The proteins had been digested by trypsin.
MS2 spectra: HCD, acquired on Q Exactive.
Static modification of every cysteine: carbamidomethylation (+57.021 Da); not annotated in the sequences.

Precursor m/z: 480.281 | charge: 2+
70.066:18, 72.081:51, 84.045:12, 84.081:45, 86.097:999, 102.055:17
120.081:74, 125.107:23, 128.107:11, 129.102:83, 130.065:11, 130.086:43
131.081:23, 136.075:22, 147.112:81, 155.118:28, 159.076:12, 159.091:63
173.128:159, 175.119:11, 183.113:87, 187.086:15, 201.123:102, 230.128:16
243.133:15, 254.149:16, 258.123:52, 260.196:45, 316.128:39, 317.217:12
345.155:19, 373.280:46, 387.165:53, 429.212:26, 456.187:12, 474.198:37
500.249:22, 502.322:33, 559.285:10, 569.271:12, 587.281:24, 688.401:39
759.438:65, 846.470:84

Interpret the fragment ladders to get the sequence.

The neutral mass calculated from the precursor m/z 480.281 and charge 2+ is 958.547 Da.

The y ladder begins at 19.018 (water plus a proton) and is read from the C-terminus:
y1 147.112: +128.094 = K
y2 260.196: +113.084 = L/I
y3 373.280: +113.084 = L/I
y4 502.322: +129.042 = E
y5 688.401: +186.079 = W
y6 759.438: +71.037 = A
y7 846.470: +87.032 = S
Remainder from the last y ion to MH+: 113.08 = L/I

From a start of one proton (1.007), the b ions read from the N-terminal end:
b2 201.123: +200.116 = a mass that would fit L/I + S, or T + V
b? 587.281: +386.158 = an unassigned stretch
Step from the final b ion to the whole peptide (MH+ - H2O): 354.26 = an unassigned stretch

Result: LSAWELLK, 958.549 Da (calculated). These steps cannot tell L from I.

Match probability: 0.99
Annotation: 86.097 (L/I immonium); 173.128 (a2); 201.123 (b2); 183.113 (b2-H2O); 846.470 (y7); 129.102 (y1-H2O); 147.112 (y1); 759.438 (y6); 159.091 (W immonium); 387.165 (AWE internal); 258.123 (AW internal); 373.280 (y3); 260.196 (y2); 84.081 (K-NH3 immonium); 130.086 (y1-NH3); 316.128 (WE internal); 688.401 (y5); 474.198 (SAWE internal); 502.322 (y4); 429.212 (WEL internal); 587.281 (b5); 131.081 (SA-CO internal); 500.249 (AWEL internal); 345.155 (SAW internal); 102.055 (E immonium); 254.149 (b3-H2O); 230.128 (AW-CO internal); 243.133 (EL internal); 159.076 (SA internal); 569.271 (b5-H2O); 84.045 (E-H2O immonium); 559.285 (a5)